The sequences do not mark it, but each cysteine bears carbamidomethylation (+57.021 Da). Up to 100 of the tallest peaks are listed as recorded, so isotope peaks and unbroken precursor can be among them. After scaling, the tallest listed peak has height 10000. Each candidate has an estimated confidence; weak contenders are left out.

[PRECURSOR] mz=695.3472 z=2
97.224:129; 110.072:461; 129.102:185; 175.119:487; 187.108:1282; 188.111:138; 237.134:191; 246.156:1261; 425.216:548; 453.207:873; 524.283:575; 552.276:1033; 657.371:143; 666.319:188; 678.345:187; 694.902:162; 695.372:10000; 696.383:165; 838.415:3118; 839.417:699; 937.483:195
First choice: LSDHVPHAATDAR
Confidence: high, 90%
Alternatives: none
Modified residues: none; Mass error: +0.1 ppm; Explained intensity: 43%; Bond coverage: 4 of 12; Protein match: Hydrolase, NUDIX family (MXAN_7192, Q1CWB8); Residues: 102-114; Species: Myxococcus xanthus; Precursor neutral mass: 1388.680 Da; Order not fixed by the main ion series: L1-H4, P6-D11
Peak identities:
mz,ion
175.12,y1
246.16,y2
838.42,y8
937.48,y9
453.21,b4
552.28,b5
425.22,a4
524.28,a5
237.13,internal HV
110.07,imm. H
839.42,y8 13C

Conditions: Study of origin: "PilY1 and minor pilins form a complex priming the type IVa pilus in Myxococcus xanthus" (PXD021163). The sample is from Myxococcus xanthus DK 1622. Experimental condition: strain: DK1622 derivative. Protein cleavage by trypsin. Acquired on Q Exactive.